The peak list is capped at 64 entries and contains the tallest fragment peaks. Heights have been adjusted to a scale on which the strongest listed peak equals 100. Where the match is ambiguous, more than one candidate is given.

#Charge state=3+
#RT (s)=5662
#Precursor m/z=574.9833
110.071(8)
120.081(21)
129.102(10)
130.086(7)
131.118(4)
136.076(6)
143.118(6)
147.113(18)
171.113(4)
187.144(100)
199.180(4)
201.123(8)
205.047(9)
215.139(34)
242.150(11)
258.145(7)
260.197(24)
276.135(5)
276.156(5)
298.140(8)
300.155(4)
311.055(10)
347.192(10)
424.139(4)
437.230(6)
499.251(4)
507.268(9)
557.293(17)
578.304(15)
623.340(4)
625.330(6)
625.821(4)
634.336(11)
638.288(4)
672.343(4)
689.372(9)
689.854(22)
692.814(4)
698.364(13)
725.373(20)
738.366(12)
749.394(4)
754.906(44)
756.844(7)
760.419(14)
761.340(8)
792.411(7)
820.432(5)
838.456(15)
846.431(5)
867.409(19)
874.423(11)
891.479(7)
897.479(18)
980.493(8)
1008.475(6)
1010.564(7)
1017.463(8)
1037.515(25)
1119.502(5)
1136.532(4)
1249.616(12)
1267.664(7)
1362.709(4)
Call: TLLQEQLHALSNDIK
Est. probability: 99%
Molecular formula: C75H127N21O25
Cleavages seen: 8 of 14
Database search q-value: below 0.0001
From protein: WD repeat-containing protein 11 (Wdr11, Q8K1X1)
Protein's organism: Mus musculus
Observed mass: 1721.928 Da
Residues whose order the peaks leave open: T1-L2, E5-Q6, A9-D13
Annotation: {"110.071": "immonium H", "129.102": "y(1)-H2O", "130.086": "y(1)-NH3", "147.113": "y(1)", "187.144": "a(2)", "201.123": "int(LS)", "215.139": "b(2)", "242.150": "int(LQ)", "260.197": "y(2)", "499.251": "int(LQEQ)", "625.330": "y(11)-H2O++", "625.821": "y(11)-NH3++", "634.336": "y(11)++", "689.854": "y(12)-NH3++", "698.364": "y(12)++", "754.906": "y(13)++", "760.419": "y(7)", "897.479": "y(8)", "1010.564": "y(9)", "1267.664": "y(11)"}
Probable co-eluting peptide: LGLEDFESLK, 2+, precursor 575.80. Ions: b(2) 171.113, y(5) 623.340, y(6) 738.366, y(7) 867.409, y(8) 980.493, y(9) 1037.515

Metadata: The sample originates from Mus musculus. Digested with trypsin. The mass spectrometer used was Orbitrap Fusion Lumos, with HCD as the fragmentation method.